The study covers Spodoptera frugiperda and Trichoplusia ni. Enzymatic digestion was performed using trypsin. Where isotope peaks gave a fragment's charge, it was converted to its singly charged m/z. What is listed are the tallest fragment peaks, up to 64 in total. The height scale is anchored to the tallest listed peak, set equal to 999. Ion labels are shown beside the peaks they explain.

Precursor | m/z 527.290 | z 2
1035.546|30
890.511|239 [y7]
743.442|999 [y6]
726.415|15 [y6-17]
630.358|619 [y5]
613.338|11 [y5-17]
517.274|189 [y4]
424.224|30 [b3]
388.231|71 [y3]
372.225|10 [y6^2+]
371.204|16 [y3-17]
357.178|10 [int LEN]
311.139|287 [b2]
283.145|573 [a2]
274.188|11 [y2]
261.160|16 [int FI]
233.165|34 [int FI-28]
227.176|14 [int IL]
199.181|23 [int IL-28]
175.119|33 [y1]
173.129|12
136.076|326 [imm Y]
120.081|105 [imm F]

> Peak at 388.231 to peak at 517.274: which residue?
Gap of 129.043 observed, consistent with residue mass 129.043 for glutamate (E).

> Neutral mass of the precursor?
Taking the proton mass 1.00728 off the m/z and then multiplying by 2 gives 1052.565 Da.

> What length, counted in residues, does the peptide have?
It contains 8 residues.

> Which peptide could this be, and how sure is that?
1. YFILENVR (confidence 99%)

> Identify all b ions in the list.
b2 and b3.

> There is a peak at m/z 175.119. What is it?
For m/z 175.119, the assignment is y1: the last residue (R), charge 1+.

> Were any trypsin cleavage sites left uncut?
No missed cleavages.

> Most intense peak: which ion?
That's y6 at m/z 743.442, in other words the last 6 residues (ILENVR), charge 1+.